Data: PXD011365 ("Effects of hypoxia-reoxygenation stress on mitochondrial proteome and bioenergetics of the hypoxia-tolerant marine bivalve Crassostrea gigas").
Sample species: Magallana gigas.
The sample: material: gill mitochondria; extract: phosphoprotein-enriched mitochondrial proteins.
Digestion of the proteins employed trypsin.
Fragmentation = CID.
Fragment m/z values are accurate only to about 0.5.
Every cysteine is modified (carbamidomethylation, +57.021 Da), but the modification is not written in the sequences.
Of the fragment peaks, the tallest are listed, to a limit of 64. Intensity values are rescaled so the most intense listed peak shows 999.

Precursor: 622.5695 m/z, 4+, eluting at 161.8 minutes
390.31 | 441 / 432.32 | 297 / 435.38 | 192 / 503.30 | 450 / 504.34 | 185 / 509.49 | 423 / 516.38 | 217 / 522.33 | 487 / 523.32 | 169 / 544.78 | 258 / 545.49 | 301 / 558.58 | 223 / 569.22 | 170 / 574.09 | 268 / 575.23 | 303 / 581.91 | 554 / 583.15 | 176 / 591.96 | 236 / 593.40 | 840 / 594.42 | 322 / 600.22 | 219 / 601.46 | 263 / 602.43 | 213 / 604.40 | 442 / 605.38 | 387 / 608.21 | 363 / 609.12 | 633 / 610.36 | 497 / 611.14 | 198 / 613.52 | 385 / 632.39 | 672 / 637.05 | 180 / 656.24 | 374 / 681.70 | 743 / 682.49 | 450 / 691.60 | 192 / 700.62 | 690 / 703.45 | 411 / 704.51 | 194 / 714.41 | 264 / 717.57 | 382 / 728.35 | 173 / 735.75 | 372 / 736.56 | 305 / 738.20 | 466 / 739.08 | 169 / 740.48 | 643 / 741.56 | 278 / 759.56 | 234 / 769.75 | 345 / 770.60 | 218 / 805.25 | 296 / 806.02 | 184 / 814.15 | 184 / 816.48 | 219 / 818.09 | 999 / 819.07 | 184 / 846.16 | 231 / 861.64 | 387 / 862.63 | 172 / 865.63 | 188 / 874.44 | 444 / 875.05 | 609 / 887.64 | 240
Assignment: DKEDLLFGVAQGVDM(ox)IFASFIR, probability 99%
Calculated mass: 2486.2515 Da | Cleavages seen: 12 of 21 | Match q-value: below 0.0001 | Observed mass: 2486.249 Da | Residues the ladder does not order: D1-L5, G8-V9, G12-V13, D14-M15, F20-R22
Peak identities:
435.38: y3+
522.33: y4+
593.40: y5+
740.48: y6+
558.58: y9++
700.62: y12++
814.15: y15++
887.64: y16++
601.46: b5+
714.41: b6+
509.49: b9++
609.12: b11++
818.09: b15++
874.44: b16++
523.32: y4+ M+1
594.42: y5+ M+1
741.56: y6+ M+1